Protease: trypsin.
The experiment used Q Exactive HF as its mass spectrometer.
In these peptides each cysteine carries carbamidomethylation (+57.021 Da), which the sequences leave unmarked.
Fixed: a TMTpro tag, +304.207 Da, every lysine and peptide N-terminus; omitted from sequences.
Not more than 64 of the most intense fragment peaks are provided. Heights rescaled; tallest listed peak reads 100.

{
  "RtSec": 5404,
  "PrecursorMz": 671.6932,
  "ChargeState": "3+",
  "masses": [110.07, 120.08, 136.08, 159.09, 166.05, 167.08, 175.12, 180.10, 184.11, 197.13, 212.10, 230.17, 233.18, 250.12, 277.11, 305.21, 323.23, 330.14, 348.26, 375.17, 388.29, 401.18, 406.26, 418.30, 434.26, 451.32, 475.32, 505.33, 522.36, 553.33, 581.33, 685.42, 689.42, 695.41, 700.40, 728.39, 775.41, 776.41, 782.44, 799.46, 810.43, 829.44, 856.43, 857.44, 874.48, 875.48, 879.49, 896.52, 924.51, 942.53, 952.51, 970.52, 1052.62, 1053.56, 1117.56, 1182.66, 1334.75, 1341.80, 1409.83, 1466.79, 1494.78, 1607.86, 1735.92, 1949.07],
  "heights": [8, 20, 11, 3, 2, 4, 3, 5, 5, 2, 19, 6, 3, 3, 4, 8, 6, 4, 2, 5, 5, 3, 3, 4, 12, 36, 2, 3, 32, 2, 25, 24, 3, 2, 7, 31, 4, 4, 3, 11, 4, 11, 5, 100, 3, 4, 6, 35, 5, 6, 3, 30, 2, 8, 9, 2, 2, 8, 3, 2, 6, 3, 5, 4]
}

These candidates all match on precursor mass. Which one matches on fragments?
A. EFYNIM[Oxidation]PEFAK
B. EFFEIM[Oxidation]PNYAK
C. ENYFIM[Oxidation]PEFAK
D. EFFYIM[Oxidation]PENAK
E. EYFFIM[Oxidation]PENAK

EFFEIM[Oxidation]PNYAK, labeled B. Ion types: b and y; matched: 4 for A, 11 for B, 3 for C, 5 for D and 3 for E.

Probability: 99%
Peak annotations:
m/z 451.32: y1
m/z 522.36: y2
m/z 685.42: y3
m/z 799.46: y4
m/z 896.52: y5
m/z 434.26: b1
m/z 581.33: b2
m/z 728.39: b3
m/z 857.44: b4
m/z 970.52: b5
m/z 1117.56: b6
m/z 505.33: y2-NH3
m/z 782.44: y4-NH3
m/z 879.49: y5-NH3
m/z 952.51: b5-H2O
m/z 1053.56: b6-CH4SO
m/z 406.26: a1
m/z 553.33: a2
m/z 700.40: a3
m/z 829.44: a4
m/z 942.53: a5
m/z 184.11: PN-CO internal
m/z 212.10: PN internal
m/z 375.17: PNY internal
m/z 120.08: F immonium
m/z 136.08: Y immonium
m/z 305.21: whole tag